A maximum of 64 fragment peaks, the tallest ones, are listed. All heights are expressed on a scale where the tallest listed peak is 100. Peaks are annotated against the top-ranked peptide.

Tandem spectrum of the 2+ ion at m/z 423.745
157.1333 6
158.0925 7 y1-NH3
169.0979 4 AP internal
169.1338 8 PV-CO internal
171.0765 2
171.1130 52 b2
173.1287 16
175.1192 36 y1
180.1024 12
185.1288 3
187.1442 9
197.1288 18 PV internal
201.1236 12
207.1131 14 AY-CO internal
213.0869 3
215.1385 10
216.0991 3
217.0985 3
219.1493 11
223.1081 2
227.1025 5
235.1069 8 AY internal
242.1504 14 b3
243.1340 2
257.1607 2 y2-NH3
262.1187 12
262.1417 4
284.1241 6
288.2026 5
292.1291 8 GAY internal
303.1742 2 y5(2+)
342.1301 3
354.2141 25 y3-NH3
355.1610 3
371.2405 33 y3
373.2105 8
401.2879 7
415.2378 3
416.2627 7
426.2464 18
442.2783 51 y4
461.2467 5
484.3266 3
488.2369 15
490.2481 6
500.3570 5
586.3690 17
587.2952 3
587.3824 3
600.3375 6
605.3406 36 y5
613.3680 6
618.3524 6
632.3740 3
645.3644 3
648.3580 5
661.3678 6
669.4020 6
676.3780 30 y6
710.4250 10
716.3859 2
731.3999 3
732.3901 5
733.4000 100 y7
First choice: LGAYAPVR
P(correct): 99%
Elemental formula: C39H63N11O10
Monoisotopic mass: 845.4759 Da
Backbone bonds with an ion: 6 of 7
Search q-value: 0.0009
Neutral mass: 845.475 Da
Residues whose order the peaks leave open: P6-V7

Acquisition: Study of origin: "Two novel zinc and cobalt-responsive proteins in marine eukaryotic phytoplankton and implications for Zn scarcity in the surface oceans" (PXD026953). Proteins were cut into peptides with trypsin. Acquisition instrument: Q Exactive.